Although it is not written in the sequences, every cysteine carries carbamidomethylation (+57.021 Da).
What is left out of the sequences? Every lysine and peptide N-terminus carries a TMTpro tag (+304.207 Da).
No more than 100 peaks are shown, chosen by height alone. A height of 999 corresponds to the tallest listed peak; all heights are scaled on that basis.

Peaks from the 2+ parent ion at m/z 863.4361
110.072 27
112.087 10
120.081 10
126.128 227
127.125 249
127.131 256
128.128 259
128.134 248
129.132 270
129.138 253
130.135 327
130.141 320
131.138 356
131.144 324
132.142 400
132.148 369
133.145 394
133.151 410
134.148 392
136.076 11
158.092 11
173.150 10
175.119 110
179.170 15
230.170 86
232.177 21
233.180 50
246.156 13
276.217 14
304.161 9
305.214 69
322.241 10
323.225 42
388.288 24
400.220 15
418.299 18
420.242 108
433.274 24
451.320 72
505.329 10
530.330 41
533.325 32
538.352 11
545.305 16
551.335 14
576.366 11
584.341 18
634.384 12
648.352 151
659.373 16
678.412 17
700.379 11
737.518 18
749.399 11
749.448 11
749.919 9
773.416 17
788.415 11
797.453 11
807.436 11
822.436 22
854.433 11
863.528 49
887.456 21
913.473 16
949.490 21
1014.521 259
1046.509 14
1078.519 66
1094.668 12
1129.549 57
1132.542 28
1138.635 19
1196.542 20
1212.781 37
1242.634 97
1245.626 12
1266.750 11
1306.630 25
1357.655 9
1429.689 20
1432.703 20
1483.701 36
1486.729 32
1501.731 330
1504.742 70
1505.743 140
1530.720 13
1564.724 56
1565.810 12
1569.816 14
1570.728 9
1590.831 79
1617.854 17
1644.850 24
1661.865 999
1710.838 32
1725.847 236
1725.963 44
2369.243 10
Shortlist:
#1 DLN[+0.9840]TGM[+15.9949]NEILER, 0.99
PTMs: deamidation on N3 and oxidation on M6
Monoisotopic mass: 1724.8576 Da
Mass error: +0.1 ppm
Explained intensity: 67%
Bonds covered: 9 of 11
Observed mass: 1724.858 Da
Stretches of unproven order: G5-M6
Fragment annotation: 175.119 -> y1 +R | 304.161 -> y2 +E | 530.330 -> y4 +IL | 659.373 -> y5 +E | 773.416 -> y6 +N | 1078.519 -> y9 +TGM[+15.9949] | 1306.630 -> y11 +LN[+0.9840] | 420.242 -> b1 +D | 533.325 -> b2 +L | 648.352 -> b3 +N[+0.9840] | 749.399 -> b4 +T | 1196.542 -> b8 | 158.092 -> y1-NH3 | 400.220 -> y3-NH3 | 913.473 -> y8-CH4SO | 1014.521 -> y9-CH4SO | 1129.549 -> y10-CH4SO | 1242.634 -> y11-CH4SO | 788.415 -> b5-H2O | 1132.542 -> b8-CH4SO | 1245.626 -> b9-CH4SO | 505.329 -> a2 | 854.433 -> prec-H2O++ | 112.087 -> immonium R-NH3 | 305.214 -> tag ion | 126.128 -> tag reporter | 127.125 -> tag reporter | 127.131 -> tag reporter | 128.128 -> tag reporter | 128.134 -> tag reporter | 129.132 -> tag reporter | 129.138 -> tag reporter | 130.135 -> tag reporter | 130.141 -> tag reporter | 131.138 -> tag reporter | 131.144 -> tag reporter | 132.142 -> tag reporter | 132.148 -> tag reporter | 133.145 -> tag reporter | 133.151 -> tag reporter | 134.148 -> tag reporter

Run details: The material is from Python bivittatus. Sample conditions: material: heart ventricle tissue; mixed: pooled feeding timepoints (TMT multiplex). The digesting enzyme was trypsin. Instrument for these spectra: Q Exactive HF-X. The software merged each recognised isotope cluster into one peak at charge 1.